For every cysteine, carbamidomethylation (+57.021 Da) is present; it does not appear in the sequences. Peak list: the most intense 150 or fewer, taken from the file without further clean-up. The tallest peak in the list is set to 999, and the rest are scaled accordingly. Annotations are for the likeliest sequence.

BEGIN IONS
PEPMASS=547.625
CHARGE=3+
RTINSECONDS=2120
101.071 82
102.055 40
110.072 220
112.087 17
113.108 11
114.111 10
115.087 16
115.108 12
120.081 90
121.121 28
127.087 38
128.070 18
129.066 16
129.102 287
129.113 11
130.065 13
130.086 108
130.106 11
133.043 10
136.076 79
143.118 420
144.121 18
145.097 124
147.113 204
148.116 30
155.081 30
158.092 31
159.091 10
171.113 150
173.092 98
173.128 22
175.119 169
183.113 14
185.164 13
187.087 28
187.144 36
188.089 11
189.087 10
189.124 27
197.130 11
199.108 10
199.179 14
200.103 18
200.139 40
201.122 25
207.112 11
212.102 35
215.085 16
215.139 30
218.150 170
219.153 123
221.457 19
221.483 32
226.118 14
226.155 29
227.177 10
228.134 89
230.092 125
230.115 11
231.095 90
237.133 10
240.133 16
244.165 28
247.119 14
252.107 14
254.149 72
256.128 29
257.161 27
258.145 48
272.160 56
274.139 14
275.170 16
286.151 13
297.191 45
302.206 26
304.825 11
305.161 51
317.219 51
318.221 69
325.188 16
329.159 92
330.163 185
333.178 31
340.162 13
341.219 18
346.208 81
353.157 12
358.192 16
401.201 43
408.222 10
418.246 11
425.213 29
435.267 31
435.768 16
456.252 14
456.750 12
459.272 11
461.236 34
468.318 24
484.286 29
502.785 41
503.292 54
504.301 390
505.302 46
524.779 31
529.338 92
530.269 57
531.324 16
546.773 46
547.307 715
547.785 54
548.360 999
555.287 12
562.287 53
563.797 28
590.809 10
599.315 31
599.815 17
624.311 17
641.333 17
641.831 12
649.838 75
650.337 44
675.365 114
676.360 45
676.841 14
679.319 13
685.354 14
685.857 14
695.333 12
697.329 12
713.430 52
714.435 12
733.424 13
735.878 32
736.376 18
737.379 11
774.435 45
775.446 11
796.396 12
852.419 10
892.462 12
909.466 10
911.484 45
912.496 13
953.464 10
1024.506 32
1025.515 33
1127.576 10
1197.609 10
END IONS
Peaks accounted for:
y1 +K 147.113
y2 +Q 275.170
y3 +A 346.208
y4 +D 461.236
y5 +T 562.287
y6 +L 675.365
y7 +V 774.435
y8 +H 911.484
y8 2+ 456.252
y10 2+ +TN 563.797
y11 +A 1197.609
y11 2+ 599.315
y12 2+ +T 649.838
y13 2+ +A 685.354
y14 2+ +T 735.878
b2 +GL 171.113
b3 +T 272.160
y1-H2O 129.102
y1-NH3 130.086
y2-H2O 257.161
y2-NH3 258.145
y10-NH3 2+ 555.287
y12-NH3 2+ 641.333
y13-NH3 2+ 676.841
b3-H2O 254.149
b4-H2O 325.188
b9-H2O 2+ 425.213
a2 143.118
a3 244.165
int(TAT-H2O) 256.128
int(TAT) 274.139
int(LTD) 330.163
int(TNH) 353.157
int(LTDA) 401.201
imm Q 101.071
imm H 110.072
a2 iso1 144.121
y1 iso1 148.116
y8 2+ iso1 456.750
y11 2+ iso1 599.815
y12-NH3 2+ iso1 641.831
y12 2+ iso1 650.337
y13 2+ iso1 685.857
y14 2+ iso1 736.376
Top candidate: GLTATATNHVLTDAQK [0.99]
Theoretical neutral mass: 1639.8529 Da | Matched intensity: 34% | Source protein: ATP-dependent DNA helicase Q1 (RECQL, P46063) | Taxon: Homo sapiens | Order taken from the database: G1-L2, T7-N8

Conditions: Sample species: Homo sapiens. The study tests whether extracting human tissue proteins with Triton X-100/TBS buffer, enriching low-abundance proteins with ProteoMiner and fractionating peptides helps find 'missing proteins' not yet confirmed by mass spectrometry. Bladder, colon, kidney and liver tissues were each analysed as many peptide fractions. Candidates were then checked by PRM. Which fragmentation method? HCD.